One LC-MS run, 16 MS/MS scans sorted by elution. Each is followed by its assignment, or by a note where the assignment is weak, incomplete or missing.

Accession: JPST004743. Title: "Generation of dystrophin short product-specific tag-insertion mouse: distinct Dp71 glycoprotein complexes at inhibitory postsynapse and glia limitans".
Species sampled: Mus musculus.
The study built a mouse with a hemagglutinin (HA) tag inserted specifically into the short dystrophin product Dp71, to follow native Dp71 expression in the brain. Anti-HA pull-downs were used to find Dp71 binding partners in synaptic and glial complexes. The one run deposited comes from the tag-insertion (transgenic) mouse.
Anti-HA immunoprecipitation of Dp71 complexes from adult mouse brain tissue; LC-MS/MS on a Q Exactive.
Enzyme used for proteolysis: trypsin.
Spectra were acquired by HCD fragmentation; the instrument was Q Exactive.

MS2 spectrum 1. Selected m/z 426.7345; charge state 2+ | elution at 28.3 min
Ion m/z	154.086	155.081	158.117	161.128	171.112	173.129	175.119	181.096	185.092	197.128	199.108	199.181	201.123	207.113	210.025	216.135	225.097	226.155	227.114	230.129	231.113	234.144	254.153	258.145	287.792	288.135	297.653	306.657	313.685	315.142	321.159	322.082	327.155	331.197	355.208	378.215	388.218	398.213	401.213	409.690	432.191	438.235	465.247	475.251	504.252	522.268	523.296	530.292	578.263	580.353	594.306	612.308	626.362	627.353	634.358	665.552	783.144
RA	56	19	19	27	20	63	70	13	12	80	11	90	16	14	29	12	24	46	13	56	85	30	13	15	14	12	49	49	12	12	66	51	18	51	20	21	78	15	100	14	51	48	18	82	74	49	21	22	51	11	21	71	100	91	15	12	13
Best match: (fo)-LVHSGPSK
Estimated confidence: 0.90
Competing matches: none found
Elemental formula: C37H61N11O12
Monoisotopic mass: 851.4501 Da
Error: +5.1 ppm
Fragment ions:
475.251  y5
388.218  y4
504.252  b5-H2O
612.308  y6
331.197  y3
297.653  y6-H2O²⁺
306.657  y6²⁺
522.268  b5
234.144  y2
378.215  b3
594.306  y6-H2O
465.247  b4
216.135  y2-H2O

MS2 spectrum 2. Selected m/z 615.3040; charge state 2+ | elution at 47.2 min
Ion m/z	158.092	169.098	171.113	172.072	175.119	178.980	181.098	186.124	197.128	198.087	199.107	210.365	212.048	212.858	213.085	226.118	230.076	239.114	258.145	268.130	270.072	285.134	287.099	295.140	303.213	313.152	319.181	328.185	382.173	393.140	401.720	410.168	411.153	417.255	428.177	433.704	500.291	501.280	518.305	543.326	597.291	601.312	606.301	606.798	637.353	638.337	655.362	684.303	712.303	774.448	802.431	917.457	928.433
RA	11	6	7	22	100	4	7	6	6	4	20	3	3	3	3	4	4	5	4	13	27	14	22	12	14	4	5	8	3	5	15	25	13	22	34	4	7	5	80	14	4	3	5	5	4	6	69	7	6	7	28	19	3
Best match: (fo)-LGNDFHTNKR
Estimated confidence: 0.90
Competing matches: none found
Elemental formula: C52H80N18O17
Monoisotopic mass: 1228.5949 Da
Error: -1.2 ppm
Fragment ions:
175.119  y1
518.305  y4
655.362  y5
428.177  b4
802.431  y6
410.168  b4-H2O
417.255  y3
287.099  internal GND
172.072  internal GN
199.107  b2
917.457  y7
401.720  y6²⁺
285.134  internal FH
303.213  y2
411.153  b4-NH3
295.140  b3-H2O
158.092  y1-NH3
328.185  y5²⁺
181.098  b2-H2O
171.113  a2
500.291  y4-H2O
638.337  y5-NH3
712.303  b6
501.280  y4-NH3
606.798  prec-H2O²⁺+i
606.301  prec-H2O²⁺
239.114  internal HT
319.181  y5-H2O²⁺
313.152  b3
637.353  y5-H2O
230.076  internal ND

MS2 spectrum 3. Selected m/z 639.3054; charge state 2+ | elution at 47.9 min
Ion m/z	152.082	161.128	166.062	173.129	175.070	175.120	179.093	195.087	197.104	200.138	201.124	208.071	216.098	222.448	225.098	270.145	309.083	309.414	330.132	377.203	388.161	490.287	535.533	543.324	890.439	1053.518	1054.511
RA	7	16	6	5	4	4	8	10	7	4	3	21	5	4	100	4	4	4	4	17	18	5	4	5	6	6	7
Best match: SHYAAEEISEK(me)
Estimated confidence: 0.25
Competing matches: SHYAAEEISE(me)K, 0.10
Fragment ions (best match):
225.098  b2
388.161  b3
377.203  y3
161.128  y1
197.104  a2
1053.518  y9
890.439  y8
490.287  y4
173.129  internal IS-CO
330.132  internal AEE
201.124  internal IS

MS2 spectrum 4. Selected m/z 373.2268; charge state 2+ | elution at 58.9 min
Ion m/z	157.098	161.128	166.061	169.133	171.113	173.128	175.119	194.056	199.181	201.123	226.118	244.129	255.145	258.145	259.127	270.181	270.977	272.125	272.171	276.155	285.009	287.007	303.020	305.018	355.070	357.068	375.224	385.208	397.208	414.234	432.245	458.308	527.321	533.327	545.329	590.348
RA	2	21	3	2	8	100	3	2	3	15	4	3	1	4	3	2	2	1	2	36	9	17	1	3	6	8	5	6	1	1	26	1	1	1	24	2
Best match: unidentified

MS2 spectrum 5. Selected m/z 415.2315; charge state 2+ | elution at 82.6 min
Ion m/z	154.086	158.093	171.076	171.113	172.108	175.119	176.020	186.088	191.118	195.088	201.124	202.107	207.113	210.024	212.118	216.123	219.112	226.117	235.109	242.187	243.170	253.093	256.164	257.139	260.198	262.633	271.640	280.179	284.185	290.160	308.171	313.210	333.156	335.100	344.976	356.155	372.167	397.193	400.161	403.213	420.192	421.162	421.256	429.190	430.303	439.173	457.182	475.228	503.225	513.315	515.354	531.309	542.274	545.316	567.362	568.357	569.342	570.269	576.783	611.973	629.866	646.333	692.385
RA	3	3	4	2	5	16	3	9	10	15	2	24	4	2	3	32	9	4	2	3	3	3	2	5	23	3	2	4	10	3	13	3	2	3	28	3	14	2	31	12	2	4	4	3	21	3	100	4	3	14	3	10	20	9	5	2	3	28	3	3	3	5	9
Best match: (fo)-SFHGILK
Estimated confidence: 0.90
Competing matches: none found
Elemental formula: C39H60N10O10
Monoisotopic mass: 828.4494 Da
Error: -1.1 ppm
Fragment ions:
457.182  b4
400.161  b3
570.269  b5
260.198  y2
430.303  y4
542.274  a5
195.088  internal HG
372.167  a3
308.171  internal HGI
284.185  y5²⁺
567.362  y5
421.256  internal HGIL
429.190  a4
242.187  y2-H2O
439.173  b4-H2O
243.170  y2-NH3
235.109  a2
171.113  internal GI

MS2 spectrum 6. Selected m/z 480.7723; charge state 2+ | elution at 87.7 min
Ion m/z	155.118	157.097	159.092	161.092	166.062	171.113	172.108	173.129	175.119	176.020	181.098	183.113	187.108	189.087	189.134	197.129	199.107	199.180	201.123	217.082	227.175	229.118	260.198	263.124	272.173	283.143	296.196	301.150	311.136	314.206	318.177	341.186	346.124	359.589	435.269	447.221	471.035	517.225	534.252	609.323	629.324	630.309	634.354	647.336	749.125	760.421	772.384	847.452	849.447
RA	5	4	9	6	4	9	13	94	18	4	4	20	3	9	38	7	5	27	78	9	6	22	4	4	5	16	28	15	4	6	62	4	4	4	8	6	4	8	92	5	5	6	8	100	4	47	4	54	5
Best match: LSILSEE(me)R
Estimated confidence: 0.55
Competing matches: LSILSEER(me), 0.35
Fragment ions (best match):
647.336  y5
173.129  a2
534.252  y4
201.123  b2
318.177  y2
847.452  y7
760.421  y6
296.196  b3-H2O
199.180  internal IL-CO
183.113  b2-H2O
175.119  y1
301.150  y2-NH3
189.087  internal SE-CO
217.082  internal SE
517.225  y4-NH3
630.309  y5-NH3
227.175  internal IL
447.221  y3
314.206  b3
629.324  y5-H2O

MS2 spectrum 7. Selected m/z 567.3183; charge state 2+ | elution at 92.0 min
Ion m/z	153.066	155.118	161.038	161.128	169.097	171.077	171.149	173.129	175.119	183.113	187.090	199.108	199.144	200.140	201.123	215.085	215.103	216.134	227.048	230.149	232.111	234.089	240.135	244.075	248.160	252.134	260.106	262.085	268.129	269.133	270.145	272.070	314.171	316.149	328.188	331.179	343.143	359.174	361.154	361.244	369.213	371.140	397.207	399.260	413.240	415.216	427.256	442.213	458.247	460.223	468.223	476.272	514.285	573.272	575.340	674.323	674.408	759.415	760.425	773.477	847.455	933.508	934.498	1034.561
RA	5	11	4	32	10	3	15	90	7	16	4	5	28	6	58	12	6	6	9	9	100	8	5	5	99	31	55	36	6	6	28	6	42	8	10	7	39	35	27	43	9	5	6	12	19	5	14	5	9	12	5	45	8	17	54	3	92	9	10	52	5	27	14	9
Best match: not identified

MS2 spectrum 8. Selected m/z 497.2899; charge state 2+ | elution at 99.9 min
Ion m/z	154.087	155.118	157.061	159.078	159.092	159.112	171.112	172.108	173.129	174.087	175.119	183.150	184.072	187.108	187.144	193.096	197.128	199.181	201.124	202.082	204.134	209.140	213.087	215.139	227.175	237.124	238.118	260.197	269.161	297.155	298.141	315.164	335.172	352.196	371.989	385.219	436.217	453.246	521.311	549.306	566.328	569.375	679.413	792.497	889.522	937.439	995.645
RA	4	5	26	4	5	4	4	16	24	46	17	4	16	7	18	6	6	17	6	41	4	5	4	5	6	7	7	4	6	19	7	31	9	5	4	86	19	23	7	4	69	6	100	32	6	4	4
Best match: NSIILTYR(me)
Estimated confidence: 0.75
Competing matches: none found
Fragment ions:
679.413  y5
566.328  y4
174.087  a2
202.082  b2
792.497  y6
315.164  b3
173.129  internal SI-CO
453.246  y3
297.155  b3-H2O
436.217  y3-NH3
187.144  internal LT-CO
199.181  internal II-CO
172.108  y1-NH3
184.072  b2-H2O
335.172  y2-NH3
298.141  b3-NH3
197.128  internal LT-H2O
227.175  internal II
201.124  internal SI
352.196  y2
215.139  internal LT
549.306  y4-NH3

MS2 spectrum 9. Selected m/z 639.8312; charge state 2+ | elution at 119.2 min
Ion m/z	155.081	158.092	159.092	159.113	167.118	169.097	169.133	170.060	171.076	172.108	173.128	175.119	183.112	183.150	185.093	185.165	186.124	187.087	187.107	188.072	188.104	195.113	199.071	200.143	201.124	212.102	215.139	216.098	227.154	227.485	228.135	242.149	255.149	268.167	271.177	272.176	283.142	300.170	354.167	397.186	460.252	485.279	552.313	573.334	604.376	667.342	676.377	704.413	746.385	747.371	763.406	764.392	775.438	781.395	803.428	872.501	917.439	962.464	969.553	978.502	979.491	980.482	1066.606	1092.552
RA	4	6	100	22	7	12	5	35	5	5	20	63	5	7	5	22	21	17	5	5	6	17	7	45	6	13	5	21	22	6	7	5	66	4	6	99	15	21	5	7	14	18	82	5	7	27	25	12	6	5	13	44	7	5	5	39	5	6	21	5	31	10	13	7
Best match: WLNTPN(deam)TYLR
Estimated confidence: 0.99
Competing matches: none found
Elemental formula: C59H87N15O17
Monoisotopic mass: 1277.6404 Da
Error: +5.8 ppm
Fragment ions:
159.092  imm(W)
272.176  a2
552.313  y4
175.119  y1
764.392  y6
979.491  y8
667.342  y5
300.170  b2
216.098  internal NT
228.135  internal LN
397.186  b3-NH3
271.177  y2-NH3
962.464  y8-NH3
746.385  y6-H2O
188.104  internal NT-CO
158.092  y1-NH3
747.371  y6-NH3

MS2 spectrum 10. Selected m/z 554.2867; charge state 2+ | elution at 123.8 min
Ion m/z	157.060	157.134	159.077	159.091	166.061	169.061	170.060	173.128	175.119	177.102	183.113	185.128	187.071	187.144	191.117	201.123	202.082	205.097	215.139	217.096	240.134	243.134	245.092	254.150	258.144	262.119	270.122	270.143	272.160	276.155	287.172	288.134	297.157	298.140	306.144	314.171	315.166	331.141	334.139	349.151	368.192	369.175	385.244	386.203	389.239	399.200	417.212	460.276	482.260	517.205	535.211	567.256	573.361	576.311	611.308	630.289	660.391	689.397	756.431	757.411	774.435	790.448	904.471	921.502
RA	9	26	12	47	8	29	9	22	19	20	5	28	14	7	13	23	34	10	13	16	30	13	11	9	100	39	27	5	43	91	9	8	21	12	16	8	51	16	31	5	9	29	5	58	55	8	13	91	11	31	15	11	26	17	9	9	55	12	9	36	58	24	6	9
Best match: (fo)-SAFNSIAIEK
Estimated confidence: 0.85
Competing matches: none found
Elemental formula: C49H78N12O17
Monoisotopic mass: 1106.5608 Da
Error: -1.8 ppm
Fragment ions:
258.144  y2-H2O
276.155  y2
460.276  y4
774.435  y7
386.203  internal NSIA
660.391  y6
389.239  y3
315.166  internal NSI
272.160  internal SIA
262.119  internal FN
757.411  y7-NH3
202.082  internal NS
334.139  b3
517.205  b5-H2O
169.061  b2-H2O
185.128  internal IA
157.134  internal IA-CO
573.361  y5
201.123  internal SI
173.128  internal SI-CO
297.157  internal NSI-H2O
331.141  internal FNS-H2O
306.144  a3
535.211  b5
187.071  b2
215.139  internal IE-CO
243.134  internal IE
159.077  a2
921.502  y8
254.150  internal SIA-H2O
756.431  y7-H2O
630.289  b6-H2O
314.171  internal AIE
904.471  y8-NH3
183.113  internal SI-H2O
349.151  internal FNS
385.244  internal SIAI

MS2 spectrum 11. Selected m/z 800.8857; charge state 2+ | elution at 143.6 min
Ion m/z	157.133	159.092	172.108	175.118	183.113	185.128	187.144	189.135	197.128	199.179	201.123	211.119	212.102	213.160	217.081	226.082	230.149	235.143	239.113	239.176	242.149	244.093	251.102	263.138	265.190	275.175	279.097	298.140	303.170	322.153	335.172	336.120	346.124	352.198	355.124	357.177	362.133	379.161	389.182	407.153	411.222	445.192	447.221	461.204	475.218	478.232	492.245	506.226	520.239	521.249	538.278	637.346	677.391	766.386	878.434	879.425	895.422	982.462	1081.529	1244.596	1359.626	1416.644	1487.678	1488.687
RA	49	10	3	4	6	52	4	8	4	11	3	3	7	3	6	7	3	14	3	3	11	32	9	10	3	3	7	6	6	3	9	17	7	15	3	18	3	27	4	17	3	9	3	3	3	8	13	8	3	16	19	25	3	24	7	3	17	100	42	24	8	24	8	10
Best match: IAGDYVSEEVWYR(me)
Estimated confidence: 0.90
Competing matches: none found
Elemental formula: C74H105N17O23
Monoisotopic mass: 1599.7569 Da
Error: -0.0 ppm
Fragment ions:
982.462  y7
185.128  b2
157.133  a2
1081.529  y8
244.093  internal AGD
637.346  y4
1416.644  y11
1244.596  y9
766.386  y5
538.278  y3
357.177  b4
407.153  internal AGDY
336.120  internal GDY
521.249  y3-NH3
352.198  y2
235.143  internal YV-CO
492.245  a5
242.149  b3
159.092  imm(W)
263.138  internal YV
1488.687  y12+i
251.102  internal DY-CO
335.172  y2-NH3
445.192  internal VSEE
1487.678  y12
189.135  y1
1359.626  y10
279.097  internal DY
346.124  internal SEE
217.081  internal SE
520.239  b5
172.108  y1-NH3

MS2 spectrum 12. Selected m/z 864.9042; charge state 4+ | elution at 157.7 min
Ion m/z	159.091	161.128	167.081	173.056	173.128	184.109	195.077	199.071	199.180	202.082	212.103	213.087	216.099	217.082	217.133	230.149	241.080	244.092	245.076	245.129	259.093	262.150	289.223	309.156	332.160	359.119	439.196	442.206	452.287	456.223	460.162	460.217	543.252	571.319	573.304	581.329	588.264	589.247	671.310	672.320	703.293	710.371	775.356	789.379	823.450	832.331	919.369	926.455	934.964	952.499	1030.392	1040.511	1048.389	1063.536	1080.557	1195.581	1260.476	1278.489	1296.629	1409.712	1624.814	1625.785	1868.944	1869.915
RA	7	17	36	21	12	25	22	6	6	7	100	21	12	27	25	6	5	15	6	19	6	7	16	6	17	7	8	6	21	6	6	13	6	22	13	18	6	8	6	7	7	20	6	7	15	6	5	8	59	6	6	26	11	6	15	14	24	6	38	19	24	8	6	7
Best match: GDADTKDESEETVPNPFSQLTDQELEEYKK(me)
Estimated confidence: 0.65
Competing matches: GDADTKDESEETVPNPFSQLTDQELEEYK(me)K, 0.25
Fragment ions (best match):
212.103  internal PN
934.964  y15²⁺
1296.629  y10
217.082  internal DT
1040.511  y17²⁺
217.133  internal PF-CO
184.109  internal PN-CO
1624.814  y13
1260.476  b12-H2O
452.287  y3
173.056  b2
710.371  y5
245.129  internal PF
1409.712  y11
581.329  y4
161.128  y1
332.160  internal PFS
289.223  y2
244.092  b3
823.450  y6
1080.557  y8
1195.581  y9
573.304  internal PFSQL
460.217  internal PFSQ
216.099  a3
926.455  y15-NH3²⁺
703.293  b7
359.119  b4
671.310  internal PNPFSQ
245.076  internal DE
952.499  y7
259.093  internal EE
832.331  b8
309.156  internal PNP
1063.536  y8-NH3
456.223  internal PNPF
230.149  internal TK
1278.489  b12
1030.392  b10-H2O
199.071  internal DT-H2O
460.162  b5
588.264  b6
543.252  internal PNPFS
1868.944  y15
919.369  b9
241.080  internal EE-H2O

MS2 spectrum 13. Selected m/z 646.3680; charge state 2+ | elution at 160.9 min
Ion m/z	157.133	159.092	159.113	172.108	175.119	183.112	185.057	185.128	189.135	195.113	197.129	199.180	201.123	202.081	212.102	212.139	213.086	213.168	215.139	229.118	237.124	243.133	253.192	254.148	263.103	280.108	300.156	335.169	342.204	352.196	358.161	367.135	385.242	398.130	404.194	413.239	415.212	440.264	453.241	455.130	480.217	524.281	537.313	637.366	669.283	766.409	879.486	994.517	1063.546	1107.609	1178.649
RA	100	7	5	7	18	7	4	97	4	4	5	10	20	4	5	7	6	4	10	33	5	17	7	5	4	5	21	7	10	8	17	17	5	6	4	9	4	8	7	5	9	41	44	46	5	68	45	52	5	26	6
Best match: LALDLEIATYR(me)
Estimated confidence: 0.75
Competing matches: LALDIEIATYR(me), 0.10
Fragment ions (best match):
157.133  a2
185.128  b2
766.409  y6
994.517  y8
637.366  y5
879.486  y7
524.281  y4
229.118  internal LD
1107.609  y9
300.156  internal ALD
201.123  internal LD-CO
358.161  internal DLE
243.133  internal LE
342.204  internal LDL
215.139  internal LE-CO
413.239  b4
352.196  y2
453.241  y3
335.169  y2-NH3
172.108  y1-NH3
1178.649  y10
385.242  a4
189.135  y1

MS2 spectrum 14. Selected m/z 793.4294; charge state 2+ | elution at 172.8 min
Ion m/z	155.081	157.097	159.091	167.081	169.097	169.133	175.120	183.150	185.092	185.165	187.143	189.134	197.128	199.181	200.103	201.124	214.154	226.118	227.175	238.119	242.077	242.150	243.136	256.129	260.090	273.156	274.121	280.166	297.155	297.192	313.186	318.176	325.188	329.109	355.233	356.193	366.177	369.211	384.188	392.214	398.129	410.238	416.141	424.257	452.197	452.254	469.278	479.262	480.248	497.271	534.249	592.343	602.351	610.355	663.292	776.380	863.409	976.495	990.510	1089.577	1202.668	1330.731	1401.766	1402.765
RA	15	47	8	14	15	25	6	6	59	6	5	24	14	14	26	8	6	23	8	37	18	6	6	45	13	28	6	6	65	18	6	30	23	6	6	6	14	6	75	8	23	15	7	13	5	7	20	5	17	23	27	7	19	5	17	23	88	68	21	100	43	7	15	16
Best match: SPAQILISLESEER(me)
Estimated confidence: 0.55
Competing matches: SPAQILISLESEE(me)R, 0.35
Fragment ions (best match):
1089.577  y9
863.409  y7
384.188  b4
976.495  y8
297.155  internal PAQ
185.092  b2
157.097  a2
256.129  b3
1202.668  y10
238.119  b3-H2O
318.176  y2
534.249  y4
200.103  internal AQ
189.134  y1
776.380  y6
497.271  b5
469.278  a5
480.248  b5-NH3
663.292  y5
1402.765  y12+i
1401.766  y12
410.238  internal PAQI
169.097  internal PA
366.177  b4-H2O
167.081  b2-H2O
199.181  internal IL-CO
201.124  internal IS
227.175  internal IL
592.343  b6-H2O
1330.731  y11
214.154  internal QI-CO
313.186  internal AQI
242.150  internal QI
243.136  internal LE
356.193  a4
355.233  internal QIL
610.355  b6
479.262  b5-H2O

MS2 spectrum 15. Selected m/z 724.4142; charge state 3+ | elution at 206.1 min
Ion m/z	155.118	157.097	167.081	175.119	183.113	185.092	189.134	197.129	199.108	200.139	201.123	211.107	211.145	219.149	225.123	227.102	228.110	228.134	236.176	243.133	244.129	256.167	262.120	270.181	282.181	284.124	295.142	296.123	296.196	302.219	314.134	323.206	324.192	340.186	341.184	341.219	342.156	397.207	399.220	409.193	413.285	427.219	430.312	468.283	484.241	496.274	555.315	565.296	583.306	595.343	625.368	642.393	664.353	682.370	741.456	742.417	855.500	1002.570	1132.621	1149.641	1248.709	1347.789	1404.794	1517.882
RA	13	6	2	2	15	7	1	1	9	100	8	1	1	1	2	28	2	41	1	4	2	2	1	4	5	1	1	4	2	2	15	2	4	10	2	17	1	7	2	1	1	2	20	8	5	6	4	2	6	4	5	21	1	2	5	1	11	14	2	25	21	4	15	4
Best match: NLISPELGVVFFNVPDKLR(me)
Estimated confidence: 0.80
Competing matches: NLISPELGVVFFNVPDK(me)LR, 0.05
Fragment ions (best match):
200.139  a2
228.134  b2
227.102  internal PE
1149.641  y9
1248.709  y10
642.393  y5
430.312  y3
341.219  b3
183.113  internal IS-H2O
1404.794  y12
314.134  internal SPE
1002.570  y8
855.500  y7
340.186  internal PEL
199.108  internal PE-CO
201.123  internal IS
397.207  internal PELG
185.092  internal SP
157.097  internal GV
496.274  internal PELGV
741.456  y6
625.368  y5-NH3
324.192  b3-NH3
270.181  internal LGV
1347.789  y11
296.123  internal SPE-H2O
595.343  internal PELGVV
1517.882  y13
243.133  internal EL
244.129  internal DK
1132.621  y9-NH3
323.206  b3-H2O
427.219  internal ISPE
341.184  internal PDK
167.081  internal SP-H2O
256.167  internal GVV
302.219  y2
225.123  internal EL-H2O
413.285  y3-NH3
295.142  internal FF
262.120  internal FN
189.134  y1
211.107  b2-NH3
197.129  internal VP

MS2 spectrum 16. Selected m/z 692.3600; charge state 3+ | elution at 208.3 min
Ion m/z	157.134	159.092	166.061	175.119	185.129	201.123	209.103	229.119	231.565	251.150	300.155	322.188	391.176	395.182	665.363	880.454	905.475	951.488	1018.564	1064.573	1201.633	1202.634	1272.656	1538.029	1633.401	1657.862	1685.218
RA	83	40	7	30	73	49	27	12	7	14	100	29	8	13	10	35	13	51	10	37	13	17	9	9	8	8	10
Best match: LADLFGWAHLANTYIS(fo)VR
Estimated confidence: 0.85
Competing matches: none found
Elemental formula: C97H143N25O26
Monoisotopic mass: 2074.0636 Da
Error: -2.6 ppm
Fragment ions:
300.155  b3
157.134  a2
185.129  b2
951.488  y8
201.123  internal DL-CO
159.092  imm(W)
1064.573  y9
880.454  y7
175.119  y1
322.188  internal AHL
209.103  internal AH
1202.634  y10+i
251.150  internal HL
1201.633  y10
395.182  internal WAH
229.119  internal DL
665.363  y5
391.176  internal FGW